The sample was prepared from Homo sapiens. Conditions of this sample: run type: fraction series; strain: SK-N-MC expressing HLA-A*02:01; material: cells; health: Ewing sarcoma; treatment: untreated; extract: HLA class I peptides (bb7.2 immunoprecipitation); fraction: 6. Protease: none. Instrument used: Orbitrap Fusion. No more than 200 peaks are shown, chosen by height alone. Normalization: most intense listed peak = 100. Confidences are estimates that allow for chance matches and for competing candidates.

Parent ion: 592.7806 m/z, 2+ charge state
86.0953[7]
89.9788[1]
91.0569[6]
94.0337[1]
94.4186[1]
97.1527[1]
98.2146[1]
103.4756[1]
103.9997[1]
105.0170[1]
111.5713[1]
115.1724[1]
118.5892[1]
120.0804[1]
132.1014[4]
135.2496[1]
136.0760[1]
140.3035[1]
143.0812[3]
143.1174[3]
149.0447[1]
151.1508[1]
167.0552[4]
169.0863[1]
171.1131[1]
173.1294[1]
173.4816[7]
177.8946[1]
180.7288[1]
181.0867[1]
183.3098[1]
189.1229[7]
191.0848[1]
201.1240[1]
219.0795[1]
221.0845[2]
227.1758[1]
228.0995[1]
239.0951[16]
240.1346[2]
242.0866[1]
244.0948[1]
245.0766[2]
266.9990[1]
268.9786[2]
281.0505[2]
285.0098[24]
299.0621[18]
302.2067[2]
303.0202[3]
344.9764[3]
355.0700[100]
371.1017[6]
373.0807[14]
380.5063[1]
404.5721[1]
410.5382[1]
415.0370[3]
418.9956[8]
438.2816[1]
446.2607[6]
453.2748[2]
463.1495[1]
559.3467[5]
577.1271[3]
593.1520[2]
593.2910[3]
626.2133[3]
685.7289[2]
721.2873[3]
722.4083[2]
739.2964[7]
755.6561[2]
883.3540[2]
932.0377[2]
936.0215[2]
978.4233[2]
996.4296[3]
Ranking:
1. SMDEYLGSLGL - very strong
Mods: none; Formula: C51H81N11O19S; Explained intensity: 18%; Bonds covered: 7 of 10; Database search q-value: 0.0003; Species: Homo sapiens; Residues whose order the peaks leave open: S1-M2, D3-E4, G7-S8
Identified fragments:
739.2964 → b6
86.0953 → immonium L/I
189.1229 → y2
446.2607 → y5
559.3467 → y6
132.1014 → y1
996.4296 → b9
626.2133 → b5
721.2873 → b6-H2O
302.2067 → y3
722.4083 → y7
978.4233 → b9-H2O
883.3540 → b8
463.1495 → b4
136.0760 → immonium Y
219.0795 → b2
191.0848 → a2
171.1131 → y2-H2O